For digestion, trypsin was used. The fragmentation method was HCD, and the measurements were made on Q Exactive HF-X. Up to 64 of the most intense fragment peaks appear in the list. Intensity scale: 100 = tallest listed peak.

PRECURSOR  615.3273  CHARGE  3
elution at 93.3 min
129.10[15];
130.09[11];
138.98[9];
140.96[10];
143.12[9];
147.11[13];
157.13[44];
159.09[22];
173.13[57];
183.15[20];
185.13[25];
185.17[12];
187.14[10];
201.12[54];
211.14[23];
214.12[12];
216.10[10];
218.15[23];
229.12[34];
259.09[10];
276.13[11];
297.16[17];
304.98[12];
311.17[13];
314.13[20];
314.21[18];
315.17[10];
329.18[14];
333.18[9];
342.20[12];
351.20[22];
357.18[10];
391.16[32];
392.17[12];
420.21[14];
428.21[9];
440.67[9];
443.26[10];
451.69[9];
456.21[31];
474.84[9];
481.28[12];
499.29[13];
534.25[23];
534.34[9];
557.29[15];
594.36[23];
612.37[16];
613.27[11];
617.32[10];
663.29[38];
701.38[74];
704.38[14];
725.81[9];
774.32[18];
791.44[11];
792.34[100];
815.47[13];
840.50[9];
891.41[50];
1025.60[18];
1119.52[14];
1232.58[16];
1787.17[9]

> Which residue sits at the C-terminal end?
K, that is, lysine.

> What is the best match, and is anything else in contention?
AIVNTIIDIVEENSDAK
Chance of being right: 0.99

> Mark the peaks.
y7 at 792.34, y2-NH3 at 201.12, y8 at 891.41, a2 at 157.13, y6 at 663.29, internal ID at 229.12, b2 at 185.13, y5 at 534.25, b6-H2O at 594.36, y2 at 218.15, y7-H2O at 774.32, b6 at 612.37, y11 at 1232.58, y1-H2O at 129.10, internal NTI at 329.18, y4 at 420.21, y10 at 1119.52, y1 at 147.11, b5 at 499.29, internal NTI-H2O at 311.17, b5-H2O at 481.28, internal IID at 342.20, internal VN at 214.12, y1-NH3 at 130.09, internal NT at 216.10, internal EE at 259.09, y3-H2O at 315.17, y3 at 333.18

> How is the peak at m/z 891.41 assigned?
m/z: 891.41 | Ion: y8 | Description: the last 8 residues (VEENSDAK), charge 1+